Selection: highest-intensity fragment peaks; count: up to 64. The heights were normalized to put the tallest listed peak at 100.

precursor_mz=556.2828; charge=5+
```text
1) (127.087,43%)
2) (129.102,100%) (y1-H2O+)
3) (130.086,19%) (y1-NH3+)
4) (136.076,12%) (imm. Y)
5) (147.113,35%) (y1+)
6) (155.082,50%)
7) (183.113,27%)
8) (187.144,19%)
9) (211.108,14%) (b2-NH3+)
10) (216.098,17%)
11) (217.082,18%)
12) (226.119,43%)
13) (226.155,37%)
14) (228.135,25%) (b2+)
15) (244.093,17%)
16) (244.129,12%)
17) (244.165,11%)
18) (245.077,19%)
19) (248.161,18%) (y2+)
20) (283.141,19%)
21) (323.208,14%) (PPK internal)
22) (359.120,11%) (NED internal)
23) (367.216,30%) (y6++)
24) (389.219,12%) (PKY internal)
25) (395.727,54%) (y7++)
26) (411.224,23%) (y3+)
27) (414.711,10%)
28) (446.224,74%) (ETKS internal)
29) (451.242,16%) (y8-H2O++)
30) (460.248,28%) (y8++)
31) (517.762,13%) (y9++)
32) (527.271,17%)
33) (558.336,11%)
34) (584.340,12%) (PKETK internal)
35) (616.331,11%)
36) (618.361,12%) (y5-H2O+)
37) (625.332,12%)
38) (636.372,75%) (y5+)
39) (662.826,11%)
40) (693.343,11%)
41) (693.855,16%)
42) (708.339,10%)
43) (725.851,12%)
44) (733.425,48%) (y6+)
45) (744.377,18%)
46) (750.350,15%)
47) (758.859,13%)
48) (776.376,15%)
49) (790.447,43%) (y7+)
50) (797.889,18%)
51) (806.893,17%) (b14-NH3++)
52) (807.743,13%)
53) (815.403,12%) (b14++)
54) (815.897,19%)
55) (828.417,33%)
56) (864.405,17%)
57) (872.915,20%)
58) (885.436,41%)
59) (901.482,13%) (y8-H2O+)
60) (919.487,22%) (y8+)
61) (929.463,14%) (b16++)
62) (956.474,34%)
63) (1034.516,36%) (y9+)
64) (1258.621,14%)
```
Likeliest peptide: LNEDKPKETKSEETLDEGPPKYTK isolated at M+1
Estimated confidence: good
Could also be: -
PTMs: none | Share of listed intensity explained: 53% | Bonds covered: 10 of 23 | Neutral mass: 2776.378 Da (M+1 peak)

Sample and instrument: Sample source (organism): Homo sapiens. Conditions of this sample: clinical group: histologically normal; time: fetal; material: heart; extract: basic reversed-phase peptide fractionation; method: basic reversed-phase fractionation, LTQ Orbitrap Elite; fraction: 13. The digest was prepared with trypsin. Precursors were fragmented using HCD.